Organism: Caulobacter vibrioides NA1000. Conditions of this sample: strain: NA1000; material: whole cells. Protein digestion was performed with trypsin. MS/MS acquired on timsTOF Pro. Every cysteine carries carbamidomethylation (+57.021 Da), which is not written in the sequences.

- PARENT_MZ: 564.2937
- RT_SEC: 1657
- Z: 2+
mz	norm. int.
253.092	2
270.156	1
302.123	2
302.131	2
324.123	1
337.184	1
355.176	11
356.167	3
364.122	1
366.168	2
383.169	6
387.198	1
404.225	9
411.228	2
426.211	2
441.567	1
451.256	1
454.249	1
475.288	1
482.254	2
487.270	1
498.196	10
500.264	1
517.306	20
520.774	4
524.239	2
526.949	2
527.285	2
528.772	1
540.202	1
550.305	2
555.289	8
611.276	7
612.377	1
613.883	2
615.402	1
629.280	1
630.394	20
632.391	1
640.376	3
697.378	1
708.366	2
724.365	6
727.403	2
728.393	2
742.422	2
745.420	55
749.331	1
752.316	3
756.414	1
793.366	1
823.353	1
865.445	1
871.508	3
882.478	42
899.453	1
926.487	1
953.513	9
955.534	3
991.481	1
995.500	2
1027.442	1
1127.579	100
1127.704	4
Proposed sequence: SSAHDLLSAAR
Reliability: confident, 99%
Mods: none; Chemical formula: C46H78N16O17; Monoisotopic mass: 1126.5731 Da; Error: -0.2 ppm; Backbone bonds with an ion: 7 of 10; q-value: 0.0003; Taxon: Caulobacter vibrioides; Peptide ends: one end was not made by the enzyme; Order not fixed by the main ion series: S8-R11
Fragment assignments: y4 = 404.225, y5 = 517.306, y6 = 630.394, y7 = 745.420, y8 = 882.478, y9 = 953.513, y10(2+) = 520.774, b4 = 383.169, b5 = 498.196, b6 = 611.276, b7 = 724.365, y4-NH3 = 387.198, y6-H2O = 612.377, y7-H2O = 727.403, y7-NH3 = 728.393, y8-NH3 = 865.445, prec-H2O(2+) = 555.289, prec = 1127.579, int HD = 253.092